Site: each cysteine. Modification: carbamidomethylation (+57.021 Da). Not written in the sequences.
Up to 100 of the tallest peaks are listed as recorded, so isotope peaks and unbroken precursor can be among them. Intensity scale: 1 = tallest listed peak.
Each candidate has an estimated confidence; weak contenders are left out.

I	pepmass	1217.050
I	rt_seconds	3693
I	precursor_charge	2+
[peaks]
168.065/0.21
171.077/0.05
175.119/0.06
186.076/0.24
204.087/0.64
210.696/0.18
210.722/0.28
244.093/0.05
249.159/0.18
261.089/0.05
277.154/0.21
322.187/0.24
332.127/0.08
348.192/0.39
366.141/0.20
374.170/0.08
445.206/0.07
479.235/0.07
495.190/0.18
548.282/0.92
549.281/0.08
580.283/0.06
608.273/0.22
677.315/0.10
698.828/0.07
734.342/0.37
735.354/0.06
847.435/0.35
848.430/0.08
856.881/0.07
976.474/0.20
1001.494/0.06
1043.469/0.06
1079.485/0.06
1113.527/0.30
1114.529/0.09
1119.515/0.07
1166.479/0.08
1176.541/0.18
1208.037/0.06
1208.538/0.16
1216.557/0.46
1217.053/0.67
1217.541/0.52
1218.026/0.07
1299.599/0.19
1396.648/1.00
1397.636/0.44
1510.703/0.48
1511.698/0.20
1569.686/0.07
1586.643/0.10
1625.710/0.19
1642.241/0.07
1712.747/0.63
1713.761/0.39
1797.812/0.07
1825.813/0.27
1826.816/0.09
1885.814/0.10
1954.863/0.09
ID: IYAMEISDNPGEHELGEPEFR, 0.99
Elemental formula: C106H157N27O37S; Protein: Adipocyte enhancer-binding protein 1 (AEBP1, Q8IUX7); Residues: 599-619; Protein's organism: Homo sapiens; Stretches of unproven order: I1-Y2, G11-E12, P18-E19
Assigned peaks:
- 175.119: y1
- 249.159: a2
- 261.089: int ME
- 277.154: b2
- 322.187: y2
- 332.127: int AME
- 348.192: b3
- 374.170: int PEF
- 479.235: b4
- 495.190: int YAME
- 548.282: y4
- 549.281: y4+i
- 580.283: a5
- 608.273: b5
- 677.315: y5
- 698.828: y12(2+)
- 734.342: y6
- 847.435: y7
- 856.881: y15(2+)
- 976.474: y8
- 1043.469: y18(2+)
- 1113.527: y9
- 1114.529: y9+i
- 1208.037: precursor-H2O(2+)
- 1208.538: precursor-NH3(2+)
- 1217.053: precursor(2+)
- 1299.599: y11
- 1396.648: y12
- 1510.703: y13
- 1511.698: y13+i
- 1625.710: y14
- 1712.747: y15
- 1713.761: y15+i
- 1825.813: y16
- 1826.816: y16+i
- 1885.814: b17
- 1954.863: y17

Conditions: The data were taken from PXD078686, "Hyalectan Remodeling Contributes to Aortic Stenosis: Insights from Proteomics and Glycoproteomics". Organism of origin: Homo sapiens. Conditions of this sample: material: aortic valve leaflet; extract: 4 M guanidine hydrochloride extract (core matrisome), deglycosylated. Digestion: trypsin. How were the spectra acquired? On Q Exactive HF, using HCD.